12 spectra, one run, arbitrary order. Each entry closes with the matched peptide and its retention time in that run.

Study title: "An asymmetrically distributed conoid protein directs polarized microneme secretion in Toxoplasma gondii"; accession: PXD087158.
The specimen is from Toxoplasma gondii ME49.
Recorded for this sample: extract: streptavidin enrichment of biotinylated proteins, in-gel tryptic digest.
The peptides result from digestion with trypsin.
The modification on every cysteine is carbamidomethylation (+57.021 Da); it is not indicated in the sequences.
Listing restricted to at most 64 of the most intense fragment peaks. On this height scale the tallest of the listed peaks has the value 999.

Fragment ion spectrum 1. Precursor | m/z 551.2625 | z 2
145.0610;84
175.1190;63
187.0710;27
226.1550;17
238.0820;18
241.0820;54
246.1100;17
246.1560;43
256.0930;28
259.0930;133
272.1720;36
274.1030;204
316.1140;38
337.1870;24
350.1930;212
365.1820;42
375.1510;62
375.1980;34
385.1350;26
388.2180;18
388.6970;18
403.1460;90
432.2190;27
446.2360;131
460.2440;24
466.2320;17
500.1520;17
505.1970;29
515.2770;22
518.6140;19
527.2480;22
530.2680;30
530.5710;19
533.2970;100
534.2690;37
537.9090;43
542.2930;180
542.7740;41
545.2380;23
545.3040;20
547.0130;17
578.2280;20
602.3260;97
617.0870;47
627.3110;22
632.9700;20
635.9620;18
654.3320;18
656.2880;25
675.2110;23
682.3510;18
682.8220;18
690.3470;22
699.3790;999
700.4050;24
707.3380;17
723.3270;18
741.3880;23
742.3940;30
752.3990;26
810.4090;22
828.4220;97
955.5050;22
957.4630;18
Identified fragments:
- y1, 175.1190
- y2, 246.1560
- y3, 375.1980
- y4, 446.2360
- y5, 545.3040
- y6, 602.3260
- y7, 699.3790
- y7++, 350.1930
- y8, 828.4220
- y9, 957.4630
- b2, 145.0610
- b3, 274.1030
- b4, 403.1460
- b7, 656.2880
- y7-NH3, 682.3510
- y8-H2O, 810.4090
- b3-H2O, 256.0930
- b4-H2O, 385.1350
- a3, 246.1100
- a4, 375.1510
- internal GE, 187.0710
- internal EE-H2O, 241.0820
- internal EE, 259.0930
- internal GEE, 316.1140
Proposed peptide: SGEEPGVAEAR
Confidence in the match: almost certain
tR = 13.3 min

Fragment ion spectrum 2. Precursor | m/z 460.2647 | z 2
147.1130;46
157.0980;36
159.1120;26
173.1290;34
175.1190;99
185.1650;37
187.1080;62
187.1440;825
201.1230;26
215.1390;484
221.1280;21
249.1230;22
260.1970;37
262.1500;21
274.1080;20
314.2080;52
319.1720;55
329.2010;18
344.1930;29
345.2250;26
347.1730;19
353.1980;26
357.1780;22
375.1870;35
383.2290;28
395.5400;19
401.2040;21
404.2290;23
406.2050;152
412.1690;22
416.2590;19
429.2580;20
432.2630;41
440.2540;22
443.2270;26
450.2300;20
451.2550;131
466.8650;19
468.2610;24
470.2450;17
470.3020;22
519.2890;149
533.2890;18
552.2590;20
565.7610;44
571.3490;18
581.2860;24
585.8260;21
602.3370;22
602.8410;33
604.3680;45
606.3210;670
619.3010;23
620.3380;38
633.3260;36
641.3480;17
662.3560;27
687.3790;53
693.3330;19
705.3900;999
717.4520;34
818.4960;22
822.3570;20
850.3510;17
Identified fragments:
- y1, 175.1190
- y2, 262.1500
- y3, 319.1720
- y4, 406.2050
- y5, 519.2890
- y6, 606.3210
- y7, 705.3900
- y7++, 353.1980
- b2, 215.1390
- b3, 314.2080
- y7-H2O, 687.3790
- y7-H2O++, 344.1930
- b4-H2O, 383.2290
- a2, 187.1440
- prec-H2O++, 451.2550
- internal VS-CO, 159.1120
- internal SL-CO, 173.1290
- internal VS, 187.1080
- internal SL, 201.1230
Proposed peptide: TLVSLSGSR
Confidence in the match: almost certain
tR = 26.5 min

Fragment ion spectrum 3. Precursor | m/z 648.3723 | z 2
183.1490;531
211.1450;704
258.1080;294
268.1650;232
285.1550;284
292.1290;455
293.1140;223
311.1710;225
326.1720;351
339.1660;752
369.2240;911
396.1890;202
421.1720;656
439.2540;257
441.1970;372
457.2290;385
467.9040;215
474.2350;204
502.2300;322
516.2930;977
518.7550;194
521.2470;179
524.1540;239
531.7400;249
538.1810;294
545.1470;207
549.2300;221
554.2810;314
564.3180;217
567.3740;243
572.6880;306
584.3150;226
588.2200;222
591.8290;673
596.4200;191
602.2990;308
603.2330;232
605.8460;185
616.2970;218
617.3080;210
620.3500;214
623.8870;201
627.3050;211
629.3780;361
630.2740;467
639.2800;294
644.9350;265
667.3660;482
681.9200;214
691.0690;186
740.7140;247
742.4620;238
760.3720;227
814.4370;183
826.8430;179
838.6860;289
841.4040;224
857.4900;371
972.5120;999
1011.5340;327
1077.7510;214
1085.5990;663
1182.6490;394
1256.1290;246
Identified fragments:
- y3, 369.2240
- y4, 516.2930
- y5, 629.3780
- y6, 742.4620
- y7, 857.4900
- y8, 972.5120
- y9, 1085.5990
- y10, 1182.6490
- y10++, 591.8290
- b2, 211.1450
- b4, 439.2540
- b5, 554.2810
- b6, 667.3660
- a2, 183.1490
- internal PLD, 326.1720
- internal PLDD, 441.1970
- internal LDDL, 457.2290
Proposed peptide: LPLDDLLFPPR
Confidence in the match: almost certain
tR = 78.9 min

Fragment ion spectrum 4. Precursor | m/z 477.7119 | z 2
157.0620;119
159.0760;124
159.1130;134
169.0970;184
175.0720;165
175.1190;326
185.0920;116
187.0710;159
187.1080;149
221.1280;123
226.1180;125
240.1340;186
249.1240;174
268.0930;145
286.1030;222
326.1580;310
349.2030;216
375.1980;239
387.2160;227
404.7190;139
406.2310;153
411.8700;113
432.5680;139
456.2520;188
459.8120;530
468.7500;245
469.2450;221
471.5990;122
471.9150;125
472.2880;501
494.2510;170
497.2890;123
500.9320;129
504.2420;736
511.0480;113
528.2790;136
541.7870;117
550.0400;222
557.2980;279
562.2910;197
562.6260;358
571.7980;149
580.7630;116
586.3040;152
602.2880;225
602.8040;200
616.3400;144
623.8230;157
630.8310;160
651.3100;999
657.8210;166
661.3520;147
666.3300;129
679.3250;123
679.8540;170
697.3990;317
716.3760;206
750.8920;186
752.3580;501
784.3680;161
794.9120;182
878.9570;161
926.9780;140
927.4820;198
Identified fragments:
- y1, 175.1190
- y3, 375.1980
- y4, 504.2420
- y5, 651.3100
- y5++, 326.1580
- y6, 752.3580
- b3-H2O, 286.1030
- a2, 175.0720
Proposed peptide: DSTFEEAR
Confidence in the match: almost certain
tR = 16.1 min

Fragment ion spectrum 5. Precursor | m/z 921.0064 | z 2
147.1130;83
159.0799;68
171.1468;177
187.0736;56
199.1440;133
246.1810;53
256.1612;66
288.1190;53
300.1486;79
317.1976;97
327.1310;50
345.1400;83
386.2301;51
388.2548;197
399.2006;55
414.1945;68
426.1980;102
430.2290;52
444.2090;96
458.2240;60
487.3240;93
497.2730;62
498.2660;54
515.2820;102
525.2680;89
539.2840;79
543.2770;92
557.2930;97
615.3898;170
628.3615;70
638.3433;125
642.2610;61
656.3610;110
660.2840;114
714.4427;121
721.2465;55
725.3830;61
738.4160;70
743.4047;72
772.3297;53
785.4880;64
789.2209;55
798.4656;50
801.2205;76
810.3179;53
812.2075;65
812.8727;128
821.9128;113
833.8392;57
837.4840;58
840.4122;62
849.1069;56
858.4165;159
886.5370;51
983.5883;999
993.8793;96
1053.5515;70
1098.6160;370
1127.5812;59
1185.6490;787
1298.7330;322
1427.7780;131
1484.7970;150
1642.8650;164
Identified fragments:
- y1, 147.1130
- y2, 246.1810
- y4, 388.2548
- y5, 487.3240
- y8, 785.4880
- y9, 886.5370
- y10, 983.5883
- y11, 1098.6160
- y12, 1185.6490
- y13, 1298.7330
- y14, 1427.7780
- y15, 1484.7970
- y17, 1642.8650
- b2, 199.1440
- b6, 543.2770
- b7, 656.3610
- b9, 858.4165
- b6-H2O, 525.2680
- b8-H2O, 725.3830
- b9-H2O, 840.4122
- a2, 171.1468
- a6, 515.2820
- internal TGE, 288.1190
- internal GTGE, 345.1400
- internal PTAVQ, 497.2730
Proposed peptide: VVGTGELSDPTAVQVAAVK
Confidence in the match: almost certain
tR = 50.2 min

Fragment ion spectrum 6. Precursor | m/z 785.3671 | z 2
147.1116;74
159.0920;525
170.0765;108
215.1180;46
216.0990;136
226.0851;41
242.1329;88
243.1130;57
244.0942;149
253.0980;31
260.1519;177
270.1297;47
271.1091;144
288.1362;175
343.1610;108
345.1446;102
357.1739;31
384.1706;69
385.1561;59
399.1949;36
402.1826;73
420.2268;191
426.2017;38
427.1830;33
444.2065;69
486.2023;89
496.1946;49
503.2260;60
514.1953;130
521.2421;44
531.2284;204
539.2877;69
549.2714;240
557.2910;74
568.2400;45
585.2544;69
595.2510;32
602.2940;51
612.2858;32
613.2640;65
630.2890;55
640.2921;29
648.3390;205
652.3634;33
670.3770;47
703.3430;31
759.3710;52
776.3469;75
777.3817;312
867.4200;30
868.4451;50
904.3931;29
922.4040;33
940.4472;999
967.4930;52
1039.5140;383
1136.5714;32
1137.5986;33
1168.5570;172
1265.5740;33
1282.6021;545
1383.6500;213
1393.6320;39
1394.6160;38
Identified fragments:
- y1, 147.1116
- y3, 420.2268
- y4, 549.2714
- y5, 648.3390
- y6, 777.3817
- y7, 940.4472
- y8, 1039.5140
- y9, 1168.5570
- y10, 1282.6021
- y11, 1383.6500
- b2, 288.1362
- b3, 402.1826
- b5, 630.2890
- b7, 922.4040
- y6-H2O, 759.3710
- y10-NH3, 1265.5740
- b3-H2O, 384.1706
- b3-NH3, 385.1561
- b4-NH3, 514.1953
- b5-H2O, 612.2858
- b5-NH3, 613.2640
- b7-H2O, 904.3931
- a5, 602.2940
- internal TN, 216.0990
- internal NE-H2O, 226.0851
- internal NE, 244.0942
- internal NEV, 343.1610
- internal TNEV, 444.2065
- imm. W, 159.0920
Proposed peptide: WTNEVYEVECIK
Confidence in the match: almost certain
tR = 50.4 min

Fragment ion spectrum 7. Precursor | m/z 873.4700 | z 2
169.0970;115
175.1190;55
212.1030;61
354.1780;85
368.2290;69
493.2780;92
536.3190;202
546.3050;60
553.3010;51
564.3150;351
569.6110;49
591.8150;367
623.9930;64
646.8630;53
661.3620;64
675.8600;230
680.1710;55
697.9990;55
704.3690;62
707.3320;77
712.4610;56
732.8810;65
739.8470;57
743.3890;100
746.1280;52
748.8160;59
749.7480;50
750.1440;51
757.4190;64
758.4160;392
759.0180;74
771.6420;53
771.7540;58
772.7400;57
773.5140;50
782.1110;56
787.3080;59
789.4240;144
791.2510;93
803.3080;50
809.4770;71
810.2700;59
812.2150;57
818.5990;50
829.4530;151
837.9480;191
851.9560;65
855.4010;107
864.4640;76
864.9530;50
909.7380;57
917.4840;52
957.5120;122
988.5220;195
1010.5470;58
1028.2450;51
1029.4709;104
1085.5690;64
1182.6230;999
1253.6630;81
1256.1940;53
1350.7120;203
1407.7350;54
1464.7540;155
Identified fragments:
- y1, 175.1190
- y8, 758.4160
- y9, 829.4530
- y10, 957.5120
- y13, 1182.6230
- y13++, 591.8150
- y14, 1253.6630
- y15, 1350.7120
- y15++, 675.8600
- y16, 1407.7350
- y16++, 704.3690
- y17, 1464.7540
- y17++, 732.8810
- y19++, 837.9480
- b2, 169.0970
- b6, 493.2780
- b7, 564.3150
- b8, 661.3620
- b10, 789.4240
- b11, 917.4840
- b12, 988.5220
- b13, 1085.5690
- y11-H2O, 1010.5470
- b7-H2O, 546.3050
- a7, 536.3190
- prec-H2O++, 864.4640
- prec-NH3++, 864.9530
- internal GGP, 212.1030
- internal PGAQ, 354.1780
Proposed peptide: APLGGPAPGAQAPGATAVSR
Confidence in the match: almost certain
tR = 33.3 min

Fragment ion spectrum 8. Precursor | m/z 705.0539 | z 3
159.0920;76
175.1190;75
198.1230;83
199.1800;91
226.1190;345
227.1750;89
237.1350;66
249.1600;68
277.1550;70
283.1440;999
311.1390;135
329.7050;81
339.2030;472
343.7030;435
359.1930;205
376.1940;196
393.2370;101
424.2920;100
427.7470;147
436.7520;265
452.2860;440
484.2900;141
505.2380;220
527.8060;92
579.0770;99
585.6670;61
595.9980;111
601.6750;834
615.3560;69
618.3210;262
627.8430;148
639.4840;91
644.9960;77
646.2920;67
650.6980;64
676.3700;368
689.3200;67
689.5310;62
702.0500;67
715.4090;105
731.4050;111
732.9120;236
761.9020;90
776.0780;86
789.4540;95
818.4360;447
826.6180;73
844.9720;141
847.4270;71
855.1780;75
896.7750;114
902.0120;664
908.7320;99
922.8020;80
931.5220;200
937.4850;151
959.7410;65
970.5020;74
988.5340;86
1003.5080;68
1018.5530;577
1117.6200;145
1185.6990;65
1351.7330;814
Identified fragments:
- y1, 175.1190
- y4, 376.1940
- y5, 505.2380
- y6, 618.3210
- y7, 731.4050
- y8, 818.4360
- y9, 931.5220
- y10, 1018.5530
- y11, 1117.6200
- y12++, 627.8430
- y13, 1351.7330
- y13++, 676.3700
- y14++, 732.9120
- y15++, 789.4540
- y17++, 902.0120
- y17+++, 601.6750
- y18+++, 650.6980
- b2, 311.1390
- y16-NH3++, 844.9720
- a2, 283.1440
- internal PQ-CO, 198.1230
- internal LI-CO, 199.1800
- internal PQ, 226.1190
- internal LI, 227.1750
- internal HV, 237.1350
- internal PQL, 339.2030
- internal PQLI, 452.2860
Proposed peptide: YFPQLIPHVSISLIEGGSR
Confidence in the match: almost certain
tR = 79.2 min

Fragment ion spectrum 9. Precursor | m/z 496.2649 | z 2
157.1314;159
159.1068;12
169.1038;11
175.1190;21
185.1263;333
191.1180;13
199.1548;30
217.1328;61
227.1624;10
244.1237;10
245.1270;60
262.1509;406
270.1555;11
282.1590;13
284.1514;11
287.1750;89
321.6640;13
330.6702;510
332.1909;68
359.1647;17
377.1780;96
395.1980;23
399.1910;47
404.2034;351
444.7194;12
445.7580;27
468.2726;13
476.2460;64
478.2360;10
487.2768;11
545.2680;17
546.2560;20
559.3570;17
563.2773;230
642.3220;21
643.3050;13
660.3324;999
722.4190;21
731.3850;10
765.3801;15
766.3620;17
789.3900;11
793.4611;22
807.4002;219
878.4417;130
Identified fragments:
- y1, 175.1190
- y2, 262.1509
- y3, 377.1780
- y4, 476.2460
- y5, 563.2773
- y6, 660.3324
- y6++, 330.6702
- y7, 807.4002
- y7++, 404.2034
- y8, 878.4417
- b2, 185.1263
- y2-NH3, 245.1270
- y3-H2O, 359.1647
- y5-H2O, 545.2680
- y5-NH3, 546.2560
- y6-H2O, 642.3220
- y6-NH3, 643.3050
- y6-H2O++, 321.6640
- y7-H2O, 789.3900
- y7-H2O++, 395.1980
- a2, 157.1314
Proposed peptide: LAFPSVDSR
Confidence in the match: almost certain
tR = 42.1 min

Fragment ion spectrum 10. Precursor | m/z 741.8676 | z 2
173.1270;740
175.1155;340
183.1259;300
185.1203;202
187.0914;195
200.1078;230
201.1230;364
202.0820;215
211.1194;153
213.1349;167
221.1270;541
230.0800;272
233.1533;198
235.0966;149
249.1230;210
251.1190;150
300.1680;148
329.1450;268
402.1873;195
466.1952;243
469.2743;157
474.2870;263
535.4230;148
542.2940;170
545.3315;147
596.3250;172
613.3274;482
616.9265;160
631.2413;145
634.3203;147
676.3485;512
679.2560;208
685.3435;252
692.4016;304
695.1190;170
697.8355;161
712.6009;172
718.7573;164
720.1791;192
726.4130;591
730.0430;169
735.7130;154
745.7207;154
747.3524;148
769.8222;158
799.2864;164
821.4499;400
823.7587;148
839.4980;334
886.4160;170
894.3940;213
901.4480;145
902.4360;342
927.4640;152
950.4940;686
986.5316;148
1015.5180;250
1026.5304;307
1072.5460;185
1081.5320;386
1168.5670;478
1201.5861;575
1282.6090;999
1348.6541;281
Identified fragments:
- y1, 175.1155
- y6, 692.4016
- y7, 821.4499
- y8, 950.4940
- y9, 1081.5320
- y10, 1168.5670
- y11, 1282.6090
- b2, 201.1230
- a2, 173.1270
Proposed peptide: TVNSMEEFASLVR
Confidence in the match: almost certain
tR = 64.6 min

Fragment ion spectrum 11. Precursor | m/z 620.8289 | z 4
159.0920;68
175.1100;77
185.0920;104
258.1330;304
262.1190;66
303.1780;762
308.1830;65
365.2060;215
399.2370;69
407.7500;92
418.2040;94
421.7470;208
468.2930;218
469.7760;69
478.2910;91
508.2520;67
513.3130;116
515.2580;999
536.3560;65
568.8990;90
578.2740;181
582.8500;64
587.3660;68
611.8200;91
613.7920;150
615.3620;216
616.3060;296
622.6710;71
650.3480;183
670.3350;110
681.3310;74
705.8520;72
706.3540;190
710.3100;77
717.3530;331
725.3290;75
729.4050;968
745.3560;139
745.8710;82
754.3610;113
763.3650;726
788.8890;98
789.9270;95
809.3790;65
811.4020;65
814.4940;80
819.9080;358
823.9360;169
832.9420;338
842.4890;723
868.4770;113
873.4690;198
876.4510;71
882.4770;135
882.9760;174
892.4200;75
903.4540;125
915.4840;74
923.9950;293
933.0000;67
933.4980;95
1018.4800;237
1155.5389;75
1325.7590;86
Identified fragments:
- y2, 303.1780
- y3, 418.2040
- y4, 515.2580
- y4++, 258.1330
- y5, 616.3060
- y6, 717.3530
- y8, 903.4540
- y9, 1018.4800
- y10, 1155.5389
- y10++, 578.2740
- y11++, 613.7920
- y12++, 670.3350
- y13++, 705.8520
- y14++, 763.3650
- y15++, 819.9080
- y16++, 876.4510
- b4, 468.2930
- b5, 615.3620
- b5++, 308.1830
- b6, 729.4050
- b6++, 365.2060
- b7, 842.4890
- b7++, 421.7470
- b8++, 478.2910
- b12, 1325.7590
- b15++, 832.9420
- b16++, 882.4770
- b17++, 933.0000
- y14-H2O++, 754.3610
- y15-NH3++, 811.4020
- b8-NH3++, 469.7760
- b15-H2O++, 823.9360
- b16-H2O++, 873.4690
- b17-H2O++, 923.9950
- a5, 587.3660
- a7, 814.4940
- internal FN, 262.1190
- b16++ M+1, 882.9760
- b17++ M+1, 933.4980
Proposed peptide: RPTLFNLLDALAHDSVTTPDQR
Confidence in the match: almost certain
tR = 83.2 min

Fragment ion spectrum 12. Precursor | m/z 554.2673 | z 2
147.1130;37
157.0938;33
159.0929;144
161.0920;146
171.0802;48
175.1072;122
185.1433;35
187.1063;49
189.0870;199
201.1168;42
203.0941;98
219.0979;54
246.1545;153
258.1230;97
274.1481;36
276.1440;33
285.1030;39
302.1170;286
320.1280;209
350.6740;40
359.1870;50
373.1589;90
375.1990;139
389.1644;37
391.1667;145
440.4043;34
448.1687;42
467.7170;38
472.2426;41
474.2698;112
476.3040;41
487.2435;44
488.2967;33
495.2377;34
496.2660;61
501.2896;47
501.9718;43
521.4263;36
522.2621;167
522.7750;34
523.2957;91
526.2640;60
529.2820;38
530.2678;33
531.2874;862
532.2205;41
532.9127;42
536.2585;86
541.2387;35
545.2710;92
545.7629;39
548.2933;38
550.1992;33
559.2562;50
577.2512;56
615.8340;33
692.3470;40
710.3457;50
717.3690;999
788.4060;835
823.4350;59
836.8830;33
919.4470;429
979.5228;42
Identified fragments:
- y2, 246.1545
- y3, 375.1990
- y4, 474.2698
- y5, 531.2874
- y6, 717.3690
- y6++, 359.1870
- y7, 788.4060
- y8, 919.4470
- b2, 189.0870
- b3, 320.1280
- b4, 391.1667
- b5, 577.2512
- y6-NH3++, 350.6740
- y9-NH3++, 495.2377
- b3-H2O, 302.1170
- b4-H2O, 373.1589
- a2, 161.0920
- internal AW, 258.1230
- internal MAW, 389.1644
- imm. W, 159.0929
Proposed peptide: TSMAWGVEAR
Confidence in the match: almost certain
tR = 34.5 min